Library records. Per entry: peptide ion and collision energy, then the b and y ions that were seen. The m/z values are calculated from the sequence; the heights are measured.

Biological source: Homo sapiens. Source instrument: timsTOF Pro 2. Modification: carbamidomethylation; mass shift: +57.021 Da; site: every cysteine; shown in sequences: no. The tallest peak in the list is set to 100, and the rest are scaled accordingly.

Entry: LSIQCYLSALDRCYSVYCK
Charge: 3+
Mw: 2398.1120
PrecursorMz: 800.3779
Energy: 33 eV
│ Peak m/z │ intensity │ Annotation │
│ 201.123 │ 43 │ b2 │
│ 307.143 │ 43 │ y2 │
│ 314.207 │ 34 │ b3 │
│ 442.266 │ 72 │ b4 │
│ 470.207 │ 64 │ y3 │
│ 568.255 │ 38 │ y8++ │
│ 602.297 │ 14 │ b5 │
│ 656.307 │ 22 │ y5 │
│ 682.310 │ 34 │ y10++ │
│ 717.829 │ 4 │ y11++ │
│ 761.345 │ 65 │ y12++ │
│ 765.360 │ 36 │ b6 │
│ 817.887 │ 46 │ y13++ │
│ 819.371 │ 13 │ y6 │
│ 878.444 │ 16 │ b7 │
│ 899.419 │ 100 │ y14++ │
│ 965.464 │ 31 │ b16++ │
│ 979.434 │ 91 │ y15++ │
│ 1036.513 │ 25 │ b9 │
│ 1043.463 │ 77 │ y16++ │
│ 1100.005 │ 37 │ y17++ │
│ 1127.010 │ 30 │ b18++ │
│ 1135.502 │ 28 │ y8 │
│ 1143.521 │ 59 │ y18++ │
END

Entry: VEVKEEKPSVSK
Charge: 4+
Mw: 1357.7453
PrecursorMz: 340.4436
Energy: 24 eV
│ Peak m/z │ intensity │ Annotation │
│ 333.213 │ 59 │ y3 │
│ 420.245 │ 84 │ y4 │
│ 452.243 │ 69 │ y8++ │
│ 470.261 │ 49 │ b8++ │
│ 516.290 │ 28 │ y9++ │
│ 517.298 │ 100 │ y5 │
│ 565.824 │ 74 │ y10++ │
│ 645.393 │ 60 │ y6 │
│ 774.436 │ 34 │ y7 │
│ 903.478 │ 64 │ y8 │
END

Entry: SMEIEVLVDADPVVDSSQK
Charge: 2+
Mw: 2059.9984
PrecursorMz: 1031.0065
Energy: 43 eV
│ Peak m/z │ intensity │ Annotation │
│ 348.122 │ 31 │ b3 │
│ 362.203 │ 43 │ y3 │
│ 449.235 │ 9 │ y4 │
│ 461.206 │ 39 │ b4 │
│ 564.262 │ 46 │ y5 │
│ 590.249 │ 57 │ b5 │
│ 663.331 │ 38 │ y6 │
│ 689.317 │ 100 │ b6 │
│ 762.399 │ 35 │ y7 │
│ 802.401 │ 52 │ b7 │
│ 859.452 │ 24 │ y8 │
│ 901.470 │ 83 │ b8 │
│ 974.479 │ 51 │ y9 │
│ 1016.497 │ 30 │ b9 │
│ 1045.516 │ 53 │ y10 │
│ 1087.534 │ 30 │ b10 │
│ 1160.543 │ 62 │ y11 │
│ 1202.561 │ 44 │ b11 │
│ 1259.611 │ 52 │ y12 │
│ 1372.695 │ 57 │ y13 │
│ 1398.682 │ 25 │ b13 │
│ 1471.764 │ 29 │ y14 │
│ 1497.750 │ 10 │ b14 │
│ 1600.807 │ 20 │ y15 │
│ 1612.777 │ 26 │ b15 │
END

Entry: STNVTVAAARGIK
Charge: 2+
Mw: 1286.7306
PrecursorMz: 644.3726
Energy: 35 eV
│ Peak m/z │ intensity │ Annotation │
│ 303.130 │ 64 │ b3 │
│ 402.198 │ 29 │ b4 │
│ 473.319 │ 42 │ y4 │
│ 503.246 │ 40 │ b5 │
│ 544.357 │ 32 │ y5 │
│ 602.314 │ 32 │ b6 │
│ 615.394 │ 73 │ y6 │
│ 673.352 │ 28 │ b7 │
│ 686.431 │ 86 │ y7 │
│ 744.389 │ 15 │ b8 │
│ 785.499 │ 45 │ y8 │
│ 886.547 │ 100 │ y9 │
│ 971.527 │ 29 │ b10 │
│ 985.615 │ 26 │ y10 │
│ 1099.658 │ 42 │ y11 │
│ 1141.632 │ 20 │ b12 │
END

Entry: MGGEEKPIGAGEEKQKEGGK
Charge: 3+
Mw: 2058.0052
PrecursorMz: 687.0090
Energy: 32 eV
│ Peak m/z │ intensity │ Annotation │
│ 387.727 │ 92 │ y7++ │
│ 452.248 │ 78 │ y8++ │
│ 514.247 │ 64 │ b11++ │
│ 518.293 │ 56 │ y5 │
│ 580.799 │ 85 │ y11++ │
│ 609.310 │ 53 │ y12++ │
│ 632.271 │ 66 │ b6 │
│ 646.352 │ 47 │ y6 │
│ 714.378 │ 100 │ y14++ │
│ 778.426 │ 52 │ y15++ │
│ 842.408 │ 40 │ b8 │
│ 842.947 │ 69 │ y16++ │
│ 899.429 │ 42 │ b9 │
│ 899.936 │ 82 │ b17++ │
│ 903.489 │ 28 │ y8 │
│ 964.490 │ 45 │ y19++ │
│ 1027.488 │ 38 │ b11 │
│ 1089.553 │ 57 │ y10 │
│ 1156.530 │ 13 │ b12 │
│ 1217.612 │ 25 │ y12 │
END

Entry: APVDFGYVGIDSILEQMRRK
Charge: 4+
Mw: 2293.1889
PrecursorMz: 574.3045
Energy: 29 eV
│ Peak m/z │ intensity │ Annotation │
│ 424.232 │ 80 │ y6++ │
│ 480.774 │ 52 │ y7++ │
│ 580.832 │ 69 │ y9++ │
│ 587.282 │ 42 │ b6 │
│ 638.346 │ 100 │ y10++ │
│ 694.888 │ 74 │ y11++ │
│ 723.398 │ 98 │ y12++ │
│ 750.346 │ 44 │ b7 │
│ 849.414 │ 54 │ b8 │
│ 906.436 │ 61 │ b9 │
END

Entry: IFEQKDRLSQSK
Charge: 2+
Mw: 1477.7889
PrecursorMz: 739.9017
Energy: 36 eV
│ Peak m/z │ intensity │ Annotation │
│ 449.235 │ 93 │ y4 │
│ 562.320 │ 100 │ y5 │
│ 718.421 │ 81 │ y6 │
│ 761.383 │ 59 │ b6 │
│ 833.448 │ 31 │ y7 │
│ 1030.568 │ 36 │ b8 │
│ 1089.601 │ 36 │ y9 │
│ 1218.644 │ 32 │ y10 │
END

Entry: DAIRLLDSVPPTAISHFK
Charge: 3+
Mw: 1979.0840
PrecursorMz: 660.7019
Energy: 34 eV
│ Peak m/z │ intensity │ Annotation │
│ 294.181 │ 8 │ y2 │
│ 300.155 │ 6 │ b3 │
│ 316.182 │ 7 │ y5++ │
│ 341.716 │ 5 │ b6++ │
│ 431.240 │ 7 │ y3 │
│ 442.745 │ 10 │ b8++ │
│ 450.751 │ 12 │ y8++ │
│ 456.257 │ 16 │ b4 │
│ 499.277 │ 100 │ y9++ │
│ 518.272 │ 6 │ y4 │
│ 540.806 │ 11 │ b10++ │
│ 548.811 │ 1 │ y10++ │
│ 569.341 │ 6 │ b5 │
│ 589.332 │ 6 │ b11++ │
│ 631.356 │ 8 │ y5 │
│ 675.375 │ 5 │ b13++ │
│ 682.425 │ 7 │ b6 │
│ 702.393 │ 8 │ y6 │
│ 706.383 │ 5 │ y13++ │
│ 797.452 │ 18 │ b7 │
│ 803.441 │ 12 │ y7 │
│ 840.975 │ 1 │ y15++ │
│ 884.484 │ 39 │ b8 │
│ 900.494 │ 32 │ y8 │
│ 933.036 │ 3 │ y17++ │
│ 983.552 │ 57 │ b9 │
│ 997.547 │ 20 │ y9 │
│ 1096.615 │ 2 │ y10 │
│ 1349.742 │ 3 │ b13 │
END

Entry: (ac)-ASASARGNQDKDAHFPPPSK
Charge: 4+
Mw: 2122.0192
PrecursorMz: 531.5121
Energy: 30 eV
│ Peak m/z │ intensity │ Annotation │
│ 263.155 │ 7 │ y5++ │
│ 331.198 │ 100 │ y3 │
│ 428.250 │ 96 │ y4 │
│ 440.737 │ 84 │ y8++ │
│ 498.251 │ 82 │ y9++ │
│ 525.303 │ 94 │ y5 │
│ 562.298 │ 39 │ y10++ │
│ 643.316 │ 29 │ b7 │
│ 672.372 │ 46 │ y6 │
│ 726.335 │ 76 │ b14++ │
│ 799.869 │ 71 │ b15++ │
│ 847.424 │ 23 │ y15++ │
│ 926.458 │ 45 │ y17++ │
│ 995.495 │ 42 │ y9 │
│ 1314.603 │ 35 │ b13 │
END

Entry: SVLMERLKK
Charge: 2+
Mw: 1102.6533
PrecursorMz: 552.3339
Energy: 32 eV
│ Peak m/z │ intensity │ Annotation │
│ 544.393 │ 54 │ y4 │
│ 673.436 │ 30 │ y5 │
│ 716.376 │ 41 │ b6 │
│ 804.476 │ 74 │ y6 │
│ 829.460 │ 17 │ b7 │
│ 917.560 │ 100 │ y7 │
│ 957.555 │ 37 │ b8 │
│ 1016.628 │ 40 │ y8 │
END

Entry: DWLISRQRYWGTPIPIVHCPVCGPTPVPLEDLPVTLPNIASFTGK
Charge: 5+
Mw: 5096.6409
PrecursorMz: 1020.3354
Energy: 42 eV
│ Peak m/z │ intensity │ Annotation │
│ 467.753 │ 67 │ y9++ │
│ 610.320 │ 82 │ y6 │
│ 672.880 │ 100 │ y13++ │
│ 729.422 │ 83 │ y14++ │
│ 837.446 │ 39 │ y8 │
│ 886.965 │ 61 │ b14++ │
│ 907.999 │ 83 │ y17++ │
│ 934.499 │ 52 │ y9 │
│ 935.492 │ 50 │ b15++ │
│ 1047.583 │ 29 │ y10 │
│ 1148.631 │ 53 │ y11 │
│ 1344.752 │ 20 │ y13 │
END

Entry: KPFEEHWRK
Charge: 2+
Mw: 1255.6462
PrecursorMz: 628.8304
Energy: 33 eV
│ Peak m/z │ intensity │ Annotation │
│ 755.395 │ 53 │ y5 │
│ 768.367 │ 16 │ b6 │
│ 884.437 │ 100 │ y6 │
│ 1031.506 │ 62 │ y7 │
│ 1128.558 │ 53 │ y8 │
END